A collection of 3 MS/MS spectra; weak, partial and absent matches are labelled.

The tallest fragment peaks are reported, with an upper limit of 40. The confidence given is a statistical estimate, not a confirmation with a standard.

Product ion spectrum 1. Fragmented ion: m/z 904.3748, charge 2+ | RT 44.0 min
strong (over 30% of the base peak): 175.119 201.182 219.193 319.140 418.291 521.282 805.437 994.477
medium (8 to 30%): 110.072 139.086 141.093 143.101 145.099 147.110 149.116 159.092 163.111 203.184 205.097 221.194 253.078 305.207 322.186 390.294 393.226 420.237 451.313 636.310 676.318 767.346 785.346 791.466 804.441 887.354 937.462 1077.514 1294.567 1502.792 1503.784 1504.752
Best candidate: FGNMGC[Carbamidomethyl]M[Oxidation]GGLMDQAFR (0.75); else FGNM[Oxidation]GC[Carbamidomethyl]MGGLMDQAFR (0.20)
Same sequence; the site is what is uncertain.
Ion assignments (best match): y1 at 175.119, b2 at 205.097, b3 at 319.140, y2 at 322.186, y3 at 393.226, y4 at 521.282, y5 at 636.310, y6 at 767.346, y8 at 937.462, y9 at 994.477, y10-CH4SO at 1077.514, y12-CH4SO at 1294.567

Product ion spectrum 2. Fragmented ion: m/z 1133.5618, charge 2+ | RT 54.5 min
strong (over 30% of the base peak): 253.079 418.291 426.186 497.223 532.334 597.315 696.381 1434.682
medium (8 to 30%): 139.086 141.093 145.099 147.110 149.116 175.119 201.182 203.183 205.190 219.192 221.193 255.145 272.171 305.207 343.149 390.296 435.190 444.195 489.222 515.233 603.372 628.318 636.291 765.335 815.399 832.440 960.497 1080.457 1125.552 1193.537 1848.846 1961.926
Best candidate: [iTRAQ8plex]-LNANDGALLWEEFGC[Carbamidomethyl]PR (0.75)
Ion assignments: y1 at 175.119, y2-NH3 at 255.145, y2 at 272.171, a1 at 390.296, b1 at 418.291, y4 at 489.222, b2 at 532.334, b3 at 603.372, y5 at 636.291, y6 at 765.335, b5 at 832.440, b7 at 960.497, y8 at 1080.457, y9 at 1193.537, y12 at 1434.682, y16 at 1848.846

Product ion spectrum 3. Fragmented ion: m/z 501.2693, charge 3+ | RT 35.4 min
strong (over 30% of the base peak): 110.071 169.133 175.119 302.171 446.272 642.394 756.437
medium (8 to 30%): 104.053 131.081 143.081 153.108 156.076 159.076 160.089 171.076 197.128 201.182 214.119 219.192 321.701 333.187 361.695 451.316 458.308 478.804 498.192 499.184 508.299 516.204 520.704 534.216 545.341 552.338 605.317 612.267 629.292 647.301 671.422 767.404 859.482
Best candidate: TGSSSNLVNPVLSAR (0.50); else TGSSSNIVNPVLSAR (0.50)
The sequence fits with Ile and with Leu.
Ion assignments (best match): a2 at 131.081, b2 at 159.076, int(PV-CO) at 169.133, y1 at 175.119, int(PV) at 197.128, int(VN) at 214.119, y6++ at 321.701, y3 at 333.187, y4 at 446.272, b6-H2O at 516.204, b6 at 534.216, y5 at 545.341, b7-H2O at 629.292, y6 at 642.394, b7 at 647.301, y7 at 756.437

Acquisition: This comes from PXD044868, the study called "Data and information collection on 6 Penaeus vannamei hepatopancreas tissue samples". The biological source of the sample is Penaeus vannamei. Shrimp (Penaeus vannamei) were injected with dsRNA against interferon regulatory factor (PvIRF) or control EGFP dsRNA, then infected with white spot syndrome virus 12 h later. Hepatopancreas was collected 12 h after infection, pooled into three subgroups per group, and profiled by iTRAQ quantitative proteomics. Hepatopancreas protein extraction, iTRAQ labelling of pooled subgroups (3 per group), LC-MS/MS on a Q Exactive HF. Conditions of this sample: material: hepatopancreas; treatment: white spot syndrome virus infection; time: 12 h post infection. Digestion enzyme: trypsin. Measured on Q Exactive HF.